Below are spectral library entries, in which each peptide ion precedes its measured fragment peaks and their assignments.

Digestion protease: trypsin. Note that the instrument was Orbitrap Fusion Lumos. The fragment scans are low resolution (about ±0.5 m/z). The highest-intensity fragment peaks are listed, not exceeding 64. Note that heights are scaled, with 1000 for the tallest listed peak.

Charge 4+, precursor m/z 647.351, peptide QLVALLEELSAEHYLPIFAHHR
101.03=102 (a1);110.01=388 (imm(H));120.08=266 (imm(F));136.08=133 (imm(Y));157.16=188;171.06=133;175.18=351 (y1);185.09=233
196.17=237;197.20=519;199.14=177;211.13=109;214.21=577 (a2);215.12=278;224.21=265 (b2-H2O);225.16=259
225.92=151;227.15=141;239.10=101;242.15=327 (b2);243.30=286;284.14=230;296.15=162;301.04=151
312.17=290 (y2);324.19=489;325.14=202;341.33=157 (b3);372.21=135;394.37=138;395.23=376 (b4-NH3);396.28=210
397.21=211;425.26=121;431.01=215;439.35=367 (y7²⁺);449.24=281 (y3);507.32=287 (b5-H2O);508.41=186;520.18=388 (y4)
521.29=254;539.89=106;565.20=152;579.98=121;588.10=114;620.29=143;643.93=251;667.29=543 (y5)
668.32=277 (y5 isotope);701.23=255;710.77=154 (y11²⁺);745.96=154 (y12²⁺);781.21=297;789.54=369 (y13²⁺);790.34=347;814.42=103
831.22=112;846.17=308 (y14²⁺);846.92=410;877.40=815 (y7);878.43=1000 (b8-H2O);879.43=287 (b8-H2O isotope);901.94=119;910.92=307 (y15²⁺)
Match confidence: confident

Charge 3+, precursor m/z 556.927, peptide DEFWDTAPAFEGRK
110.04=123;120.11=997 (imm(F));121.12=128;129.03=181;130.04=139;131.14=91;136.07=94;141.06=164
147.04=112 (y1);159.07=469 (imm(W));169.08=159;170.08=82;175.14=305;181.05=244;187.18=136;199.17=521
200.13=255;201.18=81;217.11=773 (a2);218.15=89;219.05=110;226.16=123;227.13=428 (b2-H2O);228.09=178
229.14=103;233.12=115;244.16=84;245.09=902 (b2);246.11=122;261.14=130;270.09=148;306.20=154
328.18=162;330.17=161;334.12=190;340.21=150;341.15=153;360.14=147 (y3);385.18=177;392.08=144 (b3)
403.02=904 (y7²⁺);416.25=137;427.15=135;429.04=135;438.39=250 (y8²⁺);444.16=125;489.24=164 (y4);529.30=141
539.35=169;546.65=345 (y10²⁺);636.25=192 (y5);637.32=129;639.62=138 (y11²⁺);659.42=113;660.29=101;676.26=163
707.41=175 (y6);708.29=83 (y6 isotope);774.38=151;804.45=960 (y7);805.41=1000;875.45=107 (y8);886.63=125;887.51=143
Match confidence: confident